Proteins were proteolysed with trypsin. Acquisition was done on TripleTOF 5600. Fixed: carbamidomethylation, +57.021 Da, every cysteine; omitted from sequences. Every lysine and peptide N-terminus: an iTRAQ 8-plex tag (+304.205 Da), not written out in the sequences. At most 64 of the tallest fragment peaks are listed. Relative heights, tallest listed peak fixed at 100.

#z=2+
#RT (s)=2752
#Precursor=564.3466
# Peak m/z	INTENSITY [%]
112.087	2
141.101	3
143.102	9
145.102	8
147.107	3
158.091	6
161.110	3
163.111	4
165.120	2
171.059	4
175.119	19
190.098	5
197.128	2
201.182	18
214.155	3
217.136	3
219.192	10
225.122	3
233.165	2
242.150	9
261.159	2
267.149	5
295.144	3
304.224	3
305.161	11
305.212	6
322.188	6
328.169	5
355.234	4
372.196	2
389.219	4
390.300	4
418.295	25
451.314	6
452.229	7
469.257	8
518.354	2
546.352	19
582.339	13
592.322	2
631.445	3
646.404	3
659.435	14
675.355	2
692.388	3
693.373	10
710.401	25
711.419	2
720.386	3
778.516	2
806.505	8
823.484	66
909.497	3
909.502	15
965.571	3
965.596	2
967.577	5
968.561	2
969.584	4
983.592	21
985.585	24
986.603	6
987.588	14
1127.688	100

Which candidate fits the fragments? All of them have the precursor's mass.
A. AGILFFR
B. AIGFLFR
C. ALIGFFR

A, i.e. AGILFFR. Matched b and y fragment ions: 7 for A, 5 for B and 5 for C.

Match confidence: high, 98%
Labelled peaks: parent 1127.688; y1 175.119; b3 546.352; b4 659.435; y4 582.339; y2-NH3 305.161; y3 469.257; b5 806.505; y3-NH3 452.229; tag ion 305.212; y2 322.188; y1-NH3 158.091; a4 631.445; a3 518.354; a5 778.516; R-NH3 immonium 112.087